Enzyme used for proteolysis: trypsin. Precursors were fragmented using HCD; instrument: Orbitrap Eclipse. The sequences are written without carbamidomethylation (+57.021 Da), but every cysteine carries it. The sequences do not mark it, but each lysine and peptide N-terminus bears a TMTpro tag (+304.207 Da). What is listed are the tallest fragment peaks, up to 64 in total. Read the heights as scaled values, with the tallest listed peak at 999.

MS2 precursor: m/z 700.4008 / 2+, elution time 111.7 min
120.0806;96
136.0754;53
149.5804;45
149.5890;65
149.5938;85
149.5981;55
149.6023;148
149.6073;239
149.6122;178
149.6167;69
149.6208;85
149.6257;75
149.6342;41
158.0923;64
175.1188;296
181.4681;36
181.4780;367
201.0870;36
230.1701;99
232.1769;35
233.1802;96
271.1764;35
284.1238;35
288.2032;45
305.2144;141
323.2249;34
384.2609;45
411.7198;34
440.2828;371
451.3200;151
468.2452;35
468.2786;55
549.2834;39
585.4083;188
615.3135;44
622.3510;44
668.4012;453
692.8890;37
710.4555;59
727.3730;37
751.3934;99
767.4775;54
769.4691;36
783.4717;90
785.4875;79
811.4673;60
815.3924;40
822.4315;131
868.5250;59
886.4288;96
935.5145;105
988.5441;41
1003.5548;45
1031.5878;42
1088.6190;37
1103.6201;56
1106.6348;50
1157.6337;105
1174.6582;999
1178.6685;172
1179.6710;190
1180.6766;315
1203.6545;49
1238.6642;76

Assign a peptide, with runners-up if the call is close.
YM(+15.99)AEALLLR (99%)

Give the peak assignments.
{"136.0754": "imm Y", "158.0923": "y(1)-NH3", "175.1188": "y(1)", "271.1764": "y(2)-NH3", "288.2032": "y(2)", "305.2144": "intact tag", "384.2609": "y(3)-NH3", "440.2828": "a(1)", "468.2786": "b(1)", "585.4083": "y(5)", "615.3135": "b(2)", "622.3510": "b(3)-CH4SO", "668.4012": "precursor-CH4SO(2+)", "751.3934": "b(4)-CH4SO", "767.4775": "y(7)-H2O", "785.4875": "y(7)", "815.3924": "b(4)", "822.4315": "b(5)-CH4SO", "868.5250": "y(8)-CH4SO", "886.4288": "b(5)", "935.5145": "b(6)-CH4SO"}

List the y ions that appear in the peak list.
y1, y2, y5 and y7.

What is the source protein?
Mitochondrial import receptor subunit TOM70 (TOMM70, O94826, Homo sapiens), residues 327 to 335 (shared; other genes: 2).

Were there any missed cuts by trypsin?
None present.